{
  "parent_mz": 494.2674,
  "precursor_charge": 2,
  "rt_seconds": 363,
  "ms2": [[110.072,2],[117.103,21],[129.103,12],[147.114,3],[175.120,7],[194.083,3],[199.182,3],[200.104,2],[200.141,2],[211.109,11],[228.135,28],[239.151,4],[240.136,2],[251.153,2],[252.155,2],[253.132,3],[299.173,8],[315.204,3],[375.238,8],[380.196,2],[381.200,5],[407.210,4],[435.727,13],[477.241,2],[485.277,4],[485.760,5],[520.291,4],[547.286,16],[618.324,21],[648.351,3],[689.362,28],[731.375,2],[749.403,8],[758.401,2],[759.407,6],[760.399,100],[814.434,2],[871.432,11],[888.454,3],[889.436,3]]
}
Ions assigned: 175.120 y1 +R, 375.238 y3 +TV, 547.286 y5 +GD, 618.324 y6 +A, 689.362 y7 +A, 760.399 y8 +A, 888.454 y9 +Q, 228.135 b2 +VQ, 299.173 b3 +A, 871.432 y9-NH3, 435.727 y9-H2O²⁺, 211.109 b2-NH3, 200.141 a2, 200.104 int(QA)
Suggested sequence: VQAAAGDTVR (99%)
Modifications: none | Calculated mass: 986.5145 Da | From protein: Nucleotide-binding protein DEACI_0378 (DEACI_0378, A0A8S0VY17) | Taxon: Acididesulfobacillus acetoxydans | Order not fixed by the main ion series: G6-D7, T8-V9

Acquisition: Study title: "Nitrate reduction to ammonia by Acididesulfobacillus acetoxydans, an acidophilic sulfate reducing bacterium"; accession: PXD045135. The sample derives from Acididesulfobacillus acetoxydans. Sample conditions: strain: DSM 29876; material: cells; medium: anoxic basal medium with glycerol and yeast extract; time: mid-exponential phase; treatment: nitrate as electron acceptor (20 mM nitrate). Proteins were proteolysed with trypsin. The mass spectrometer used was Orbitrap Exploris 480, with HCD as the fragmentation method.